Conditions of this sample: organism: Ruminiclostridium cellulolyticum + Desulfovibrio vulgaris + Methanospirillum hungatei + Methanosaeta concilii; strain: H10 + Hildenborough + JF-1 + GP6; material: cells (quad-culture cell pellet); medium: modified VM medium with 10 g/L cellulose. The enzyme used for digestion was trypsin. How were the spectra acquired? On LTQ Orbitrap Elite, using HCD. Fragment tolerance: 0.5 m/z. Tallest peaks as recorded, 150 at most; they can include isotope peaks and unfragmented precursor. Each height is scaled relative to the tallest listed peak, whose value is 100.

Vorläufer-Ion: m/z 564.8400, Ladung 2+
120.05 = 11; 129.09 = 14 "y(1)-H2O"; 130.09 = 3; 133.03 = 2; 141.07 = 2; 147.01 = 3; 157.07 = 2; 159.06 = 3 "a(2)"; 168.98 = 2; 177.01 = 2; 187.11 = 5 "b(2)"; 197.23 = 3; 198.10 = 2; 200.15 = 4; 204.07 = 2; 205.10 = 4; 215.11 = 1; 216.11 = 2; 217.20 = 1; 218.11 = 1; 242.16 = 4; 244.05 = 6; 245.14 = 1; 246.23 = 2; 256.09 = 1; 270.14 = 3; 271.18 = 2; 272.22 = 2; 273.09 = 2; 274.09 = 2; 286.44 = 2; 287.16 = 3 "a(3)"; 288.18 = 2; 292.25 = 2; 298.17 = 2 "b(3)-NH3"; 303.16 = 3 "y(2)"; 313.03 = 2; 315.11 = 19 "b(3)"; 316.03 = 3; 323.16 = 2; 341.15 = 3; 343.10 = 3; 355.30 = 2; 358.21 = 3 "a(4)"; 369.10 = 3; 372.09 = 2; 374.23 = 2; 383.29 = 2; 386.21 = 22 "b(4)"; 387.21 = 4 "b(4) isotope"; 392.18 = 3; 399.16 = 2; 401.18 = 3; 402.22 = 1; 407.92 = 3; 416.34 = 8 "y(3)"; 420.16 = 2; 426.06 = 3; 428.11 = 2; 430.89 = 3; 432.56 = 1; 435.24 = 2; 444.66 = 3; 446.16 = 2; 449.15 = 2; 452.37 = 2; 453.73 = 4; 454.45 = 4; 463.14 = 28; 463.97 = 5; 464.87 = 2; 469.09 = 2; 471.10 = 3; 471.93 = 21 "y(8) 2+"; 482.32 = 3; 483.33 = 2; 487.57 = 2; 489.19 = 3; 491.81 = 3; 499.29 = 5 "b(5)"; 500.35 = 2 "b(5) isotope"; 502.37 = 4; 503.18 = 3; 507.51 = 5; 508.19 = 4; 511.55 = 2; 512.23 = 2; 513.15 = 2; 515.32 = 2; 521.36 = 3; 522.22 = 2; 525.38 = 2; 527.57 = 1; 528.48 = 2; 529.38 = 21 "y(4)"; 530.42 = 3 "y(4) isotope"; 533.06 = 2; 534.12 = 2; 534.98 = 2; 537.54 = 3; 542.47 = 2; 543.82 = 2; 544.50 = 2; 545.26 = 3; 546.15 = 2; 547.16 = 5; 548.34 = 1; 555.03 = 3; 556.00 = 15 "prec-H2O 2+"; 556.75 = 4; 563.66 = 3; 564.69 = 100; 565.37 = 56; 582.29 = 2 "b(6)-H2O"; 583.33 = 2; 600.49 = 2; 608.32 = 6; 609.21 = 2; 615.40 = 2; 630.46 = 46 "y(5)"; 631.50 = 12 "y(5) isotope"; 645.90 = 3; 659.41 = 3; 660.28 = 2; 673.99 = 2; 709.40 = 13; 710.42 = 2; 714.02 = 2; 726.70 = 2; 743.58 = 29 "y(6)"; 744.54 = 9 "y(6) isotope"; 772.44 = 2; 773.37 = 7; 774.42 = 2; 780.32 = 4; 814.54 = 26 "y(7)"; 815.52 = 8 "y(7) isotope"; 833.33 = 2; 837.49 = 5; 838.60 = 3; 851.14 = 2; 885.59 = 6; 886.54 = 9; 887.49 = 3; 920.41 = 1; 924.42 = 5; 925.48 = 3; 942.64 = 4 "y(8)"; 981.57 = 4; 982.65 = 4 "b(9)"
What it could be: {"ADQAITILRK": "99%"}
Formula: C49H89N15O15
Precursor mass error: -0.7 ppm
Intensity explained: 36%
Bonds covered: 8 of 9
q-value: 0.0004
Taxon: Ruminiclostridium cellulolyticum
Residues the ladder does not order: A1-D2